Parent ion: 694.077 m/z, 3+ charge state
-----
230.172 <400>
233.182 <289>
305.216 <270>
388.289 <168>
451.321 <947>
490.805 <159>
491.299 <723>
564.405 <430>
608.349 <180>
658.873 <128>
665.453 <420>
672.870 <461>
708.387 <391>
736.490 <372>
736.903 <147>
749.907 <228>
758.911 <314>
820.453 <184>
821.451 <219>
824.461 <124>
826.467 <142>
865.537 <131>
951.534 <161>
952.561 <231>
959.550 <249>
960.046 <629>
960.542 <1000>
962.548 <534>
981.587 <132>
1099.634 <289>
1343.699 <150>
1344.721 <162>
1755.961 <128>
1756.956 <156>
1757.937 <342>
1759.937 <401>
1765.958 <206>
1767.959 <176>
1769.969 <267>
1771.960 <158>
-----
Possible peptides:
1. [+304.2071]-K[+304.2071]EDFSEATLK[+304.2071] [0.99]
Chemical formula: C75[13C]21H157N15[15N]6O28 | Backbone bonds with an ion: 8 of 9 | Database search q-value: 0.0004 | Residues the ladder does not order: E2-D3
Assignments:
451.321 y1
491.299 b3++
672.870 b6++
564.405 y2
665.453 y3
708.387 b7++
736.490 y4
758.911 b8++
1099.634 y7
305.216 intact tag
952.561 y6
749.907 b8-H2O++
608.349 b5++
1344.721 b6
1343.699 y9
981.587 b3
865.537 y5

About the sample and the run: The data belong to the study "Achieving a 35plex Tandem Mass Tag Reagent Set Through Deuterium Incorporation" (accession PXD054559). The sample derives from Homo sapiens. Peptides were generated by digestion with trypsin. Fragmentation type: HCD.